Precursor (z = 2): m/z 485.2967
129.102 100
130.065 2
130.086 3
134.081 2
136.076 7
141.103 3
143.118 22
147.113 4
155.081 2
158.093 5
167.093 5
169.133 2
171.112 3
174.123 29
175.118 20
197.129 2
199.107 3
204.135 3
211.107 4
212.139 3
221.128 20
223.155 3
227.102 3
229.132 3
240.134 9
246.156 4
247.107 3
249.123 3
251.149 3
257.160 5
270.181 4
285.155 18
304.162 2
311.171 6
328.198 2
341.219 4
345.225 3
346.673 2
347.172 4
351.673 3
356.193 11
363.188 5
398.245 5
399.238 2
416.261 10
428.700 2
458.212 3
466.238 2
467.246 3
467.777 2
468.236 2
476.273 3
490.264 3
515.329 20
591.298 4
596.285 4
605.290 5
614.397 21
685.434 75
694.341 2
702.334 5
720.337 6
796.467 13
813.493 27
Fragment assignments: a1 = 129.102 | int(AV-CO) = 143.118 | y1-NH3 = 158.093 | int(AV) = 171.112 | y1 = 175.118 | y2-NH3 = 229.132 | y2 = 246.156 | a2 = 257.160 | int(AVV) = 270.181 | b2 = 285.155 | a3 = 328.198 | int(AVVA) = 341.219 | y3 = 345.225 | b3 = 356.193 | y4-NH3 = 399.238 | y4 = 416.261 | y5 = 515.329 | y6 = 614.397 | y7 = 685.434 | y8-NH3 = 796.467 | y8 = 813.493
Proposed peptides:
  [Carbamidomethyl]-VQAVVAVAR: 0.90
Mods: carbamidomethylation on the N-terminus
Calculated monoisotopic mass: 968.5767 Da
Backbone bonds with an ion: 8 of 8
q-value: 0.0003
From protein: Spectrin beta chain, non-erythrocytic 1 (SPTBN1, Q01082)
Residues: 478-486

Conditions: The sample comes from Homo sapiens. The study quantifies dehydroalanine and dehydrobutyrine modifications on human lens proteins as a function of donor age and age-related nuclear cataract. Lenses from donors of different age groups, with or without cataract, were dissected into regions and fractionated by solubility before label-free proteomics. Proteins were cut into peptides with trypsin. Data were collected with HCD fragmentation on Q Exactive.